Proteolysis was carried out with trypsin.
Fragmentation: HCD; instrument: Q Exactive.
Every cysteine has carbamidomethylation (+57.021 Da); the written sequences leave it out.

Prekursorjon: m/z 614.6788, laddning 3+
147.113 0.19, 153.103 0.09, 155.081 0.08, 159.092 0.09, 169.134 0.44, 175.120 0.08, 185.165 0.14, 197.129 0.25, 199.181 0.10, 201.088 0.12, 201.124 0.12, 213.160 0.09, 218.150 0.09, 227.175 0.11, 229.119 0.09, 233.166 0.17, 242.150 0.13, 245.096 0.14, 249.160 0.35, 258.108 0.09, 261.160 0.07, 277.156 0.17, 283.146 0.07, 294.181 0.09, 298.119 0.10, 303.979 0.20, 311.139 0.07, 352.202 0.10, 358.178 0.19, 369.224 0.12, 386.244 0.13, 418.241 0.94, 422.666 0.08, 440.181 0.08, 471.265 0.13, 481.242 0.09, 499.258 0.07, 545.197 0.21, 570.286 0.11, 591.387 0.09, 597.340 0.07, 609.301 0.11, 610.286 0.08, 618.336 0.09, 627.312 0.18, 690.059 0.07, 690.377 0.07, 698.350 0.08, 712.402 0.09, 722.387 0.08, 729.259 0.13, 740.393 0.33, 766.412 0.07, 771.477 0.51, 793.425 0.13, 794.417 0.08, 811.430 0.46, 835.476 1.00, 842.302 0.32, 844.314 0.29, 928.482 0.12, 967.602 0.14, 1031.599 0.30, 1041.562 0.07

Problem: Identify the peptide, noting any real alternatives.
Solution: AGLQEAGLAPVPM[+15.9949]IIFAK
Estimated confidence: almost certain
Competing matches: n/a

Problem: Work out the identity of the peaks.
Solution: 835.476 (y7), 418.241 (y7^2), 771.477 (y7-64), 811.430 (b9), 169.134 (int PV-28), 740.393 (b8), 1031.599 (y9), 197.129 (int PV), 147.113 (y1), 358.178 (int PM[+15.9949]I), 627.312 (b7), 233.166 (int IF-28), 967.602 (y9-64), 245.096 (int PM[+15.9949]), 793.425 (b9-18), 386.244 (y7-64^2), 242.150 (b3), 471.265 (int PM[+15.9949]II), 201.124 (y2-17), 201.088 (int EA), 609.301 (b7-18), 227.175 (int II), 570.286 (b6), 352.202 (b4-18), 199.181 (int II-28), 712.402 (a8), 618.336 (int PM[+15.9949]IIF), 294.181 (int PVP), 218.150 (y2), 591.387 (y5), 258.108 (int QE), 481.242 (b5-18), 722.387 (b8-18), 610.286 (b7-17), 261.160 (int IF)

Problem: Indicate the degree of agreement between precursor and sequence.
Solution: The deviation from the calculated m/z of 614.6780 is +1.3 ppm.

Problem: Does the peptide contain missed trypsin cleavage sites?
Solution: Count: 0.

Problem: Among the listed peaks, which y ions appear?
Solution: y1, y2, y5, y7 and y9.